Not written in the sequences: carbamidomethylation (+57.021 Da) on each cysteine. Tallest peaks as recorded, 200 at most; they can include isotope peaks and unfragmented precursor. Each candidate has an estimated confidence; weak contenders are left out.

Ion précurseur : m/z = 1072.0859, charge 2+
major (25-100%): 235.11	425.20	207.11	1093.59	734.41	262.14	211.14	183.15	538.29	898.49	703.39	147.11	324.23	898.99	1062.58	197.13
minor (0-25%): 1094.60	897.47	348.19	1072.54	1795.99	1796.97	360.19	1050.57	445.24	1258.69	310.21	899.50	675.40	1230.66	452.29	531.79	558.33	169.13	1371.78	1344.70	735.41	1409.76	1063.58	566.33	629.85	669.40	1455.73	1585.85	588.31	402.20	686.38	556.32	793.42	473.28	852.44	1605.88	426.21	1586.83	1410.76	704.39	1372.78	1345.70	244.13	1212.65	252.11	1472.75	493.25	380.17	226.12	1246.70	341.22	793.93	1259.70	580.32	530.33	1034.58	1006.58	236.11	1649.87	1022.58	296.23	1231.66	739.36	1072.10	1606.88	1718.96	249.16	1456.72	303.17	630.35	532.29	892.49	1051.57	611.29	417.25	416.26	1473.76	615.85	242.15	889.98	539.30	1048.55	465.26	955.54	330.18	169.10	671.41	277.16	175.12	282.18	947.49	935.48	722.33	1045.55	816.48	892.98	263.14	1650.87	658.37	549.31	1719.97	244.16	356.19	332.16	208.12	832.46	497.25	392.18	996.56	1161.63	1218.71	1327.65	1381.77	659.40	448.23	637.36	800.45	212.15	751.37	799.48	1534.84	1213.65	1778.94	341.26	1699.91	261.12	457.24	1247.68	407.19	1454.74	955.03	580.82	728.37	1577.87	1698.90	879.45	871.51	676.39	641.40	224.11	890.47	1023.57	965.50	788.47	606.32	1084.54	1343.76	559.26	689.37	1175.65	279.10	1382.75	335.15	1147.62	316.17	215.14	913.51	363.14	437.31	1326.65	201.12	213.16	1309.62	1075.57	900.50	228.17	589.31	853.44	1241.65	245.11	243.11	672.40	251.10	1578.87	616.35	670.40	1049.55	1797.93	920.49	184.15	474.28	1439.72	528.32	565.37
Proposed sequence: AYLPIIQNHPVYPVIYDK
Reliability: confident
Monoisotopic mass: 2142.1514 Da
Share of listed intensity explained: 70%
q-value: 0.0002
Protein's organism: Caenorhabditis elegans
Explained peaks: 147.11 y(1), 169.13 internal-PV-CO, 183.15 internal-LP-CO, 184.15 internal-LP-CO isotope, 197.13 internal-PV, 207.11 a(2), 208.12 a(2) isotope, 211.14 internal-LP, 212.15 internal-LP isotope, 213.16 internal-VI, 224.11 internal-NH-CO, 235.11 b(2), 236.11 b(2) isotope, 242.15 internal-IQ, 243.11 internal-QN, 244.13 y(2)-H2O, 245.11 y(2)-NH3, 249.16 internal-YL-CO, 251.10 internal-YD-CO, 252.11 internal-NH, 261.12 internal-YP, 262.14 y(2), 263.14 y(2) isotope, 277.16 internal-YL, 279.10 internal-YD, 310.21 internal-PVI, 324.23 internal-LPI, 330.18 b(3)-H2O, 348.19 b(3), 356.19 internal-IQN, 360.19 internal-PVY, 380.17 internal-QNH, 392.18 internal-IYD, 407.19 y(3)-H2O, 425.20 y(3), 426.21 y(3) isotope, 437.31 internal-LPII, 448.23 internal-NHPV, 452.29 internal-PIIQ, 457.24 internal-PVYP, 473.28 internal-YPVI, 474.28 internal-YPVI isotope, 493.25 internal-IQNH, 497.25 internal-HPVY, 530.33 a(5), 538.29 y(4), 556.32 internal-PVYPV, 558.33 b(5), 566.33 internal-PIIQN, 588.31 internal-PVIYD, 589.31 internal-PVIYD isotope, 637.36 y(5), 669.40 internal-PVYPVI, 670.40 internal-PVYPVI isotope, 671.41 b(6), 703.39 internal-PIIQNH, 704.39 internal-PIIQNH isotope, 728.37 y(12)-NH3^2, 734.41 y(6), 735.41 y(6) isotope, 793.42 y(13)^2, 793.93 y(13)^2 isotope, 799.48 b(7), 889.98 y(15)-NH3^2, 897.47 y(7), 898.49 y(15)^2, 898.99 y(15)^2 isotope, 913.51 b(8), 955.03 y(16)^2, 955.54 y(16)^2 isotope, 1022.58 a(9), 1050.57 b(9), 1051.57 b(9) isotope, 1093.59 y(9), 1094.60 y(9) isotope, 1147.62 b(10), 1212.65 y(10)-H2O, 1213.65 y(10)-H2O isotope, 1218.71 a(11), 1230.66 y(10), 1246.70 b(11), 1344.70 y(11), 1345.70 y(11) isotope, 1381.77 a(12), 1409.76 b(12), 1410.76 b(12) isotope, 1454.74 y(12)-H2O, 1455.73 y(12)-NH3, 1472.75 y(12), 1473.76 y(12) isotope, 1585.85 y(13), 1605.88 b(14), 1606.88 b(14) isotope, 1718.96 b(15), 1719.97 b(15) isotope, 1778.94 y(15)-NH3, 1795.99 y(15), 1796.97 y(15) isotope

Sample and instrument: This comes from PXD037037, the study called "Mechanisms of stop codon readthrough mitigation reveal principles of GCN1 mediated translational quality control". Species in the dataset: Caenorhabditis elegans and Homo sapiens. Proteolytic enzyme: trypsin. These are HCD spectra acquired on Q Exactive HF.